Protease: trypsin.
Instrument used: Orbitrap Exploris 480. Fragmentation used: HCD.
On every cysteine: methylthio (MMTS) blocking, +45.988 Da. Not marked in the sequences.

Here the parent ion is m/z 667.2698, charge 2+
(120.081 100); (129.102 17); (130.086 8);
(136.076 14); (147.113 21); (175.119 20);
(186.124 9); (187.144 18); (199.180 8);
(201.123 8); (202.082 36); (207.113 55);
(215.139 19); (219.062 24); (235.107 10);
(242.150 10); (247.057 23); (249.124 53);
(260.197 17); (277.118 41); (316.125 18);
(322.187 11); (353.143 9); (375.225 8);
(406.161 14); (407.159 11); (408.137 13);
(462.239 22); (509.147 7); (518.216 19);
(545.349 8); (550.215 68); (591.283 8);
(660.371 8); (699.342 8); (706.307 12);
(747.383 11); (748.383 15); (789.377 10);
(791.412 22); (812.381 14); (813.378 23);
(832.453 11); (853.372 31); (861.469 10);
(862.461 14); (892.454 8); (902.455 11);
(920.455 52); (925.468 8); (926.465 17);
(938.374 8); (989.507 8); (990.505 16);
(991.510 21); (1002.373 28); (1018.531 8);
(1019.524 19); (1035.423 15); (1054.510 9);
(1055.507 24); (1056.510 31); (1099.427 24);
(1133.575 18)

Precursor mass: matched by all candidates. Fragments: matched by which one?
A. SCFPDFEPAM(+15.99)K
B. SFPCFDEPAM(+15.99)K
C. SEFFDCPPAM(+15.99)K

Final answer: B, SFPCFDEPAM(+15.99)K.

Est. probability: 99%
Assignments: y1+ 147.113 | y4+ 462.239 | y5+ 591.283 | y6+ 706.307 | y7+ 853.372 | y8+ 1002.373 | y9+ 1099.427 | y9++ 550.215 | b2+ 235.107 | y1-H2O+ 129.102 | y1-NH3+ 130.086 | y2-NH3+ 277.118 | y7-CH4SO+ 789.377 | y8-CH4SO+ 938.374 | y9-CH4SO+ 1035.423 | y9-CH4SO++ 518.216 | a2+ 207.113 | F immonium 120.081
Further peaks fit a co-eluting peptide: SNNVEMDWVLK/2 at m/z 667.83, with b2+ 202.082 | y2+ 260.197 | b3+ 316.125 | y4+ 545.349 | y5+ 660.371 | y6+ 791.412 | y7+ 920.455 | y8+ 1019.524